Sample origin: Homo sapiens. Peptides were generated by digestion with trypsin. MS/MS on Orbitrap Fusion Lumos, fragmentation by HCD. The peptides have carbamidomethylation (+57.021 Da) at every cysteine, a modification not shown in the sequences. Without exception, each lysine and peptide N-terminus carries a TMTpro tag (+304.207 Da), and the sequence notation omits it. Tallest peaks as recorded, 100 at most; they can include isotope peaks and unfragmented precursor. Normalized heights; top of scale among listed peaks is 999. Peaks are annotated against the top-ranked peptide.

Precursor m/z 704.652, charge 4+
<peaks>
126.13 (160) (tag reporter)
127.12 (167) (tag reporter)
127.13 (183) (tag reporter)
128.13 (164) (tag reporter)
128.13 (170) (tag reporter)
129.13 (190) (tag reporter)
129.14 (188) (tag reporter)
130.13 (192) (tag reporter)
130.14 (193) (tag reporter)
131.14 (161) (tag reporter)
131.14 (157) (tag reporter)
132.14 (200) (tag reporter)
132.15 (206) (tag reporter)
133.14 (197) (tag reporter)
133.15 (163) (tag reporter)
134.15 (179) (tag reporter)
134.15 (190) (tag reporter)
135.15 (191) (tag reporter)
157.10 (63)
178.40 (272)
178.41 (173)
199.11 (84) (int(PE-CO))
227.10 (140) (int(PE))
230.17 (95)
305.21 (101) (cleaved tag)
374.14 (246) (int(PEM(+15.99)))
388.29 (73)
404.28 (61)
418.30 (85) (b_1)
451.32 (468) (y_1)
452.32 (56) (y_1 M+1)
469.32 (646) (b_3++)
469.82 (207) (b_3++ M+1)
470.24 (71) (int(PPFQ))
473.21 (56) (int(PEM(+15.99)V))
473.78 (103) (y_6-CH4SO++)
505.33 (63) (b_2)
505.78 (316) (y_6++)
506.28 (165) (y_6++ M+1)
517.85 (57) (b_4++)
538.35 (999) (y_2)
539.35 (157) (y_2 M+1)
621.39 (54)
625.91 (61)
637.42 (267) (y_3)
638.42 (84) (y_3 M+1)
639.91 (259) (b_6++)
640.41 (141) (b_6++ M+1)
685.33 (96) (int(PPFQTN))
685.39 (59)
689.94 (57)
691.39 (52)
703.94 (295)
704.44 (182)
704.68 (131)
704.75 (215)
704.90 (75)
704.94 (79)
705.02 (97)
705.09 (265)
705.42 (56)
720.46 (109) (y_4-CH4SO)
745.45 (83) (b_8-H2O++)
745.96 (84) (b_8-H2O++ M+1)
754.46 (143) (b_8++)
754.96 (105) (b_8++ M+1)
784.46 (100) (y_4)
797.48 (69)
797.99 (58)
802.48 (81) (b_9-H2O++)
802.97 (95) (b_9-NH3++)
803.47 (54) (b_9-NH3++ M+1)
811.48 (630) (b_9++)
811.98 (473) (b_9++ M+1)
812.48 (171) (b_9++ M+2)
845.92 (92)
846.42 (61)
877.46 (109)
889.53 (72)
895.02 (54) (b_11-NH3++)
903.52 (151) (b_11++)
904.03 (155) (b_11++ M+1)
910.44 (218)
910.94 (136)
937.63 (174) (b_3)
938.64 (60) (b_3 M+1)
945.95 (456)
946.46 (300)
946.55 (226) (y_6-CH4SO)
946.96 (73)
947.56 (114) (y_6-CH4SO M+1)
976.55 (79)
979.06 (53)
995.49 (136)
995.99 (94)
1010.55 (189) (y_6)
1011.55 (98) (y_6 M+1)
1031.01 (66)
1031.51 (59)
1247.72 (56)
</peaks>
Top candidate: LSKPPFQTNPSPEM(+15.99)VSK (prob. 99%)
Elemental formula: C108[13C]21H210N24[15N]6O36S; Calculated mass: 2814.5771 Da; Explained intensity: 71%; Precursor neutral mass: 2814.579 Da; Order taken from the database: P5-F6, Q7-T8, P10-S11, P12-E13